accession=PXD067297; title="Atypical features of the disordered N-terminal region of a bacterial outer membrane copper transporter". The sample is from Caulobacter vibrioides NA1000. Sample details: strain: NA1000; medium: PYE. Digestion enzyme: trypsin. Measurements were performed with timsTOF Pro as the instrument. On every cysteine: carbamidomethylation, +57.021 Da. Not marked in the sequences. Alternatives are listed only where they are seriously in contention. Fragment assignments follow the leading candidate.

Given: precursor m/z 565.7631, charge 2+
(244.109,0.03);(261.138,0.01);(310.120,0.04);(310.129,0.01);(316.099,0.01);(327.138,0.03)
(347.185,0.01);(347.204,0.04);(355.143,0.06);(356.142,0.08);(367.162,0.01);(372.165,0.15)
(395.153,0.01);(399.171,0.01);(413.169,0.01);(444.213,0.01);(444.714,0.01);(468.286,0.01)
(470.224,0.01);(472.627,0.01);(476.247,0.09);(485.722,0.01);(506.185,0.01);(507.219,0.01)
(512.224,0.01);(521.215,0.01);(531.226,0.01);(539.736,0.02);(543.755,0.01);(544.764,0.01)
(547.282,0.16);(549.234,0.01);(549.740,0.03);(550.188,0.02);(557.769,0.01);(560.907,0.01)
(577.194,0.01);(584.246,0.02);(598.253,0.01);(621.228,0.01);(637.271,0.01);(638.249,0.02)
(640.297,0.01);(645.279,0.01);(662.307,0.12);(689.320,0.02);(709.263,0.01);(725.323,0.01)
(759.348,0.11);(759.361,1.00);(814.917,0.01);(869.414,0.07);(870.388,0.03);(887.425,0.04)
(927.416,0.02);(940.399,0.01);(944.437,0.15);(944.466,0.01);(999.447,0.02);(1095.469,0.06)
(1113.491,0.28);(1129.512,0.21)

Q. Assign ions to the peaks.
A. 347.204 (y3 +ATR), 476.247 (y4 +E), 547.282 (y5 +A), 662.307 (y6 +D), 759.361 (y7 +P), 887.425 (y8 +Q), 444.213 (y8 2+), 944.437 (y9 +G), 244.109 (b2 +WG), 372.165 (b3 +Q), 584.246 (b5 +PD), 645.279 (y6-NH3), 869.414 (y8-H2O), 870.388 (y8-NH3), 927.416 (y9-NH3), 355.143 (b3-NH3), 637.271 (b6-H2O), 638.249 (b6-NH3), 413.169 (PDAE internal), 444.714 (y8 2+ M+1)

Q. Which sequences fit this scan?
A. WGQPDAEATR
Est. probability: 99%

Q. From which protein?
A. TonB-dependent outer membrane receptor (CCNA_01149, A0A0H3C8R7), residues 278 to 287.

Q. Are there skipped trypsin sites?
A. No missed cleavages.

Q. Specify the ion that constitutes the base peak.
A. The peak at m/z 759.361 is assigned to y7, which represents the last 7 residues (PDAEATR), charge 1+.

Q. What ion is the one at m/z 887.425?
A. The peak at m/z 887.425 is y8: the last 8 residues (QPDAEATR), charge 1+.